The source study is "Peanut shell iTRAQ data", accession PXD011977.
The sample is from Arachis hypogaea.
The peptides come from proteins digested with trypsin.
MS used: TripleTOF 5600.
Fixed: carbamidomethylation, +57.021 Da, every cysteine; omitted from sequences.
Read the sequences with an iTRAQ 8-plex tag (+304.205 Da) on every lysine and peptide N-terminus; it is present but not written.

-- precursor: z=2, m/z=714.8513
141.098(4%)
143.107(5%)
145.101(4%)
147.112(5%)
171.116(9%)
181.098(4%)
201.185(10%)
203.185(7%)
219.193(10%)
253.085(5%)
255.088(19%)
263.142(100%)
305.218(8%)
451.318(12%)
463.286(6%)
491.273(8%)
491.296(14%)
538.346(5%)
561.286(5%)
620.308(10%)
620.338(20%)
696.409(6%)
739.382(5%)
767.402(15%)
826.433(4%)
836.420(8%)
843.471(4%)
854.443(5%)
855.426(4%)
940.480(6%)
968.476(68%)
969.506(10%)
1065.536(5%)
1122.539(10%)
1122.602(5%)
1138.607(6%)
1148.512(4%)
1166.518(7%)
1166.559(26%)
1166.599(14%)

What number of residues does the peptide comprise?
It has 9 residues.

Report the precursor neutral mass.
1427.688 Da, where the mass equals 2 times (m/z − 1.00728).

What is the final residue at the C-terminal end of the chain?
Phenylalanine, F.

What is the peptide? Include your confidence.
WEFSNPTPF - 0.99

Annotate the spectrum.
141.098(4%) none
143.107(5%) none
145.101(4%) none
147.112(5%) none
171.116(9%) none
181.098(4%) none
201.185(10%) none
203.185(7%) none
219.193(10%) none
253.085(5%) none
255.088(19%) none
263.142(100%) y2
305.218(8%) none
451.318(12%) none
463.286(6%) none
491.273(8%) none
491.296(14%) b1
538.346(5%) none
561.286(5%) none
620.308(10%) none
620.338(20%) b2
696.409(6%) none
739.382(5%) none
767.402(15%) b3
826.433(4%) none
836.420(8%) b4-H2O
843.471(4%) none
854.443(5%) b4
855.426(4%) none
940.480(6%) none
968.476(68%) b5
969.506(10%) none
1065.536(5%) b6
1122.539(10%) none
1122.602(5%) none
1138.607(6%) none
1148.512(4%) none
1166.518(7%) none
1166.559(26%) b7
1166.599(14%) none

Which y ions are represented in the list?
y2.

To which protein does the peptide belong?
proline--tRNA ligase (Ahy_B06g080798, A0A444YJ19), residues 166 to 174; it is shared, with other genes numbering 1.